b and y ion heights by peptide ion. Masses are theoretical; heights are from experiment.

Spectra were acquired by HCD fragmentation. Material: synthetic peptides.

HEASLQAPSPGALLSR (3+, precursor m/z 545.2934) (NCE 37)
175.119   11% <y1> | 262.151   7% <y2> | 267.109   34% <b2> | 269.635   5% <b5++> | 333.664   8% <b6++> | 338.146   16% <b3>
357.219   66% <y7++> | 369.182   3% <b7++> | 375.235   12% <y3> | 400.735   4% <y8++> | 425.178   39% <b4> | 488.319   14% <y4>
538.262   37% <b5> | 559.356   16% <y5> | 616.378   55% <y6> | 666.321   40% <b6> | 713.430   100% <y7> | 737.358   25% <b7>
800.462   27% <y8> | 897.515   59% <y9> | 921.442   2% <b9> | 968.552   8% <y10>

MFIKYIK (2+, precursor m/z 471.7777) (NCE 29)
147.113   37% <y1> | 260.197   14% <y2> | 279.116   55% <b2> | 332.723   6% <y5++> | 392.200   9% <b3> | 406.257   45% <y6++>
423.260   44% <y3> | 520.295   6% <b4> | 551.355   47% <y4> | 664.439   100% <y5> | 683.359   17% <b5> | 796.443   10% <b6>
811.508   66% <y6>

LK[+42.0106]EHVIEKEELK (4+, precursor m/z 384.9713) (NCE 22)
147.113   6% <y1> | 260.197   8% <y2> | 275.653   8% <b4++> | 284.197   5% <b2> | 323.692   1% <y5++> | 325.187   7% <b5++>
329.862   6% <y8+++> | 375.549   2% <y9+++> | 383.549   4% <b9+++> | 388.213   2% <y6++> | 389.239   2% <y3> | 413.239   2% <b3>
418.563   20% <y10+++> | 426.563   2% <b10+++> | 444.755   26% <y7++> | 464.257   5% <b11+++> | 475.265   100% <y11+++> | 494.290   12% <y8++>
518.282   5% <y4> | 550.298   14% <b4> | 562.819   5% <y9++> | 639.340   4% <b10++> | 646.377   4% <y5> | 649.367   5% <b5>
775.420   6% <y6>

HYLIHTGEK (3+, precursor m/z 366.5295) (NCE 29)
147.113   55% <y1> | 276.155   9% <y2> | 286.145   26% <y5++> | 301.130   100% <b2> | 332.682   27% <b5++> | 333.177   45% <y3>
411.716   11% <b7++> | 414.214   76% <b3> | 434.225   66% <y4> | 476.238   10% <b8++> | 527.298   68% <b4> | 571.283   26% <y5>
684.367   24% <y6> | 797.452   9% <y7>

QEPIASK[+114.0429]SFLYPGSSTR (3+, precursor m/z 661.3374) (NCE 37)
175.119   6% <y1> | 258.108   10% <b2> | 276.167   2% <y2> | 302.656   17% <y6++> | 355.161   2% <b3> | 363.199   2% <y3>
384.188   2% <y7++> | 450.231   9% <y4> | 468.245   1% <b4> | 507.252   24% <y5> | 539.282   1% <b5> | 604.305   100% <y6>
626.314   1% <b6> | 767.368   29% <y7> | 880.452   15% <y8> | 1027.521   7% <y9> | 1114.553   11% <y10> | 1356.691   2% <y11>
1443.723   3% <y12> | 1514.760   3% <y13>